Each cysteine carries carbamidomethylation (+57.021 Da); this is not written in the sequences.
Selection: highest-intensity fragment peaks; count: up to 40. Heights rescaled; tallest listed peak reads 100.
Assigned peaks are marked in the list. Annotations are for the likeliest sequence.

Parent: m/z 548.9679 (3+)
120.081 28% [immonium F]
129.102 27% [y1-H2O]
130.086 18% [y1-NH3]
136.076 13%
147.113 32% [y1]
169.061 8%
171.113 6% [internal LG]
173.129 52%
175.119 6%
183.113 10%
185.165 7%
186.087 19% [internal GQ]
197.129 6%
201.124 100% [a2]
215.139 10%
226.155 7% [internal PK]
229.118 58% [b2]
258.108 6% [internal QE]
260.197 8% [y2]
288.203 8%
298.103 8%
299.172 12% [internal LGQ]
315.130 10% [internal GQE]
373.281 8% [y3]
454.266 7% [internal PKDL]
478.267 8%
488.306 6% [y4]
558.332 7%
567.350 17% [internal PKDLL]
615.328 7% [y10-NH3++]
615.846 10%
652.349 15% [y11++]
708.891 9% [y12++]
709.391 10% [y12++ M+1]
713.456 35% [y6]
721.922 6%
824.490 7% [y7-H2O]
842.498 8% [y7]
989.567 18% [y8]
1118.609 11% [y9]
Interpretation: VELGQEFEPKDLLK, probability 0.99
Molecular formula: C75H121N17O24 | Precursor error: +2.9 ppm | Explained intensity: 75% | Bonds covered: 10 of 13 | Taxon: Aliivibrio salmonicida

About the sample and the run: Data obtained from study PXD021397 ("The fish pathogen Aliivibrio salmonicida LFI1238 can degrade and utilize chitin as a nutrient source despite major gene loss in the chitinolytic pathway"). Sample source (organism): Aliivibrio salmonicida LFI1238. Cultures in minimal medium with 1% beta-chitin harvested at mid-exponential phase; supernatant, pellet and chitin-bound fractions; BugBuster lysis, TCA precipitation, short SDS-gel cleanup, in-gel trypsin digestion, C18 ZipTip; label-free LC-MS/MS on Q Exactive. Experimental condition: strain: LFI1238; medium: minimal medium with 1% beta-chitin as sole carbon source; time: mid-exponential phase. Protease for the digest: trypsin. Peptides were fragmented with HCD and the spectra were recorded on Q Exactive.